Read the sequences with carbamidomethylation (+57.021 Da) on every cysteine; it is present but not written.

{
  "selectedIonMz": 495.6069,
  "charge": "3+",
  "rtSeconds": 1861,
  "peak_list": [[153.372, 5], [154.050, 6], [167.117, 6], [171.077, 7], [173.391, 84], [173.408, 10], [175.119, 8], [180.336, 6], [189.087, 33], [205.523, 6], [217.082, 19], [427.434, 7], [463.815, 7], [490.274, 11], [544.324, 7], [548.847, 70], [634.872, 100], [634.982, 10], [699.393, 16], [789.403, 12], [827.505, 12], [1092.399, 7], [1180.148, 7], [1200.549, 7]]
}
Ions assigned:
175.12	y1
827.51	y7
548.85	y9²⁺
634.87	y11²⁺
699.39	y12²⁺
217.08	b2
189.09	a2
Sequence: SEGDLRPLVELTR - probable, 90%
Mods: none | Share of listed intensity explained: 56% | Bond coverage: 5 of 12 | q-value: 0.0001 | Protein: Cobalt-precorrin-5B C(1)-methyltransferase (cbiD, A0A0D8FYE3) | Protein's organism: Ferrimicrobium acidiphilum | Observed mass: 1483.799 Da

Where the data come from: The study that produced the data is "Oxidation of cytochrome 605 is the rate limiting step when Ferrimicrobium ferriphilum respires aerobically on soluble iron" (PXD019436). Source species: Ferrimicrobium acidiphilum DSM 19497. Experimental condition: run type: fraction series; strain: DSM 19497; material: cells; fraction: basic reverse phase fraction 09. Digestion was done with trypsin. Instrument = Orbitrap Fusion; fragmentation = HCD.